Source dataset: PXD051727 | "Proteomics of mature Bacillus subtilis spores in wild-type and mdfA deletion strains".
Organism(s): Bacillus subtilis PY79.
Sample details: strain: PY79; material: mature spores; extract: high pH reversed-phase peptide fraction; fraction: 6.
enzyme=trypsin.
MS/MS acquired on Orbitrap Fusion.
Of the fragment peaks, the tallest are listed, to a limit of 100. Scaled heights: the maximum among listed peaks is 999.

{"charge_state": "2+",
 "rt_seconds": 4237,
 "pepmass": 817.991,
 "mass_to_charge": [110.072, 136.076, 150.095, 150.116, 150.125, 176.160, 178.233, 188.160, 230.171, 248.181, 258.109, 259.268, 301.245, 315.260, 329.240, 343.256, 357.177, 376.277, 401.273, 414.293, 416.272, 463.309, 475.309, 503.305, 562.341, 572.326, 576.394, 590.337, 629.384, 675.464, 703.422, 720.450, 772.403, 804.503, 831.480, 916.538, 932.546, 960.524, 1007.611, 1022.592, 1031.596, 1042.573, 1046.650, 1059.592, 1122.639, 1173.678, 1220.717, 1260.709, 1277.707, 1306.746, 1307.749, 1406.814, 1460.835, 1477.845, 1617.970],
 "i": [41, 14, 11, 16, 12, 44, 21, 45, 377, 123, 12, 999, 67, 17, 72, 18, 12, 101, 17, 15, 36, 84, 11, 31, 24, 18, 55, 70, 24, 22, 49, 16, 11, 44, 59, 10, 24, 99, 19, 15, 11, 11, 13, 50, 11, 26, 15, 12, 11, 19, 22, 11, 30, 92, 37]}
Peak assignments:
m/z 376.28: y1
m/z 463.31: y2
m/z 576.39: y3
m/z 675.46: y4
m/z 804.50: y5
m/z 1306.75: y10
m/z 329.24: b1
m/z 416.27: b2
m/z 503.31: b3
m/z 590.34: b4
m/z 703.42: b5
m/z 831.48: b6
m/z 960.52: b7
m/z 1059.59: b8
m/z 572.33: b4-H2O
m/z 1042.57: b8-NH3
m/z 301.25: a1
m/z 475.31: a3
m/z 562.34: a4
m/z 1031.60: a8
m/z 357.18: internal-QEV
m/z 230.17: whole tag
m/z 1307.75: y10 M+1
Peptide call: (tmt)-VSSSLQEVLSK(tmt) - firm, 99%
Molecular formula: C66[13C]8H129N15[15N]2O23 | Calculated monoisotopic mass: 1633.9656 Da | Explained intensity: 43% | Bonds covered: 10 of 10 | Protein: Uncharacterized protein YaaN (yaaN, P37535) | Protein positions: 130-140 | Taxon: Bacillus subtilis | Observed mass: 1633.967 Da | Stretches of unproven order: none